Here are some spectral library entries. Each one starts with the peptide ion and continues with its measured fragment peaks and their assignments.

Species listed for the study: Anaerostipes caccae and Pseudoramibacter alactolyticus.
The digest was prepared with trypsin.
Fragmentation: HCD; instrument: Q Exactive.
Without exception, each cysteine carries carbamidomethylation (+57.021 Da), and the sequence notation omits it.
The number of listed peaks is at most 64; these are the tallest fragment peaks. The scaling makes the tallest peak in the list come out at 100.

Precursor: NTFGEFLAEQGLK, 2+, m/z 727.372
101.072 5 immonium Q, 102.055 5 immonium E, 111.055 4, 120.081 100 immonium F, 126.055 5
129.066 12, 129.102 8 y1-H2O, 130.086 8 y1-NH3, 143.082 29, 147.113 14 y1
153.065 4, 170.092 5, 171.076 30, 187.071 6 int GE, 188.103 69 a2
198.087 32 b2-H2O, 199.071 6 b2-NH3, 201.088 3 int AE, 205.097 13 int FG, 216.098 71 b2
221.128 21 int TF-CO, 231.112 6 int TF-H2O, 233.165 4, 249.123 6 int TF, 260.102 4
260.198 4 y2, 277.117 5 int EF, 286.118 6, 306.145 7 int TFG, 315.131 3 int EQG
317.162 8, 317.218 19 y3, 318.144 9, 319.142 6, 334.140 27 int FGE
345.155 21 b3-H2O, 346.141 3 b3-NH3, 363.165 12 b3, 386.167 5 int AEQG, 401.142 3
402.174 4 b4-H2O, 403.163 3 b4-NH3, 420.188 6 b4, 427.265 7 y4-H2O, 428.252 13 y4-NH3
445.277 32 y4, 447.223 5 int GEFL, 481.206 6 int FGEF, 499.250 6, 518.259 5
531.214 3, 556.306 8 y5-H2O, 574.319 27 y5, 645.358 64 y6, 647.297 6
758.440 51 y7, 905.509 61 y8, 1034.549 21 y9, 1035.536 6, 1073.550 6
1074.535 6, 1091.573 98 y10, 1238.642 59 y11, 1349.664 3
Reliability: firm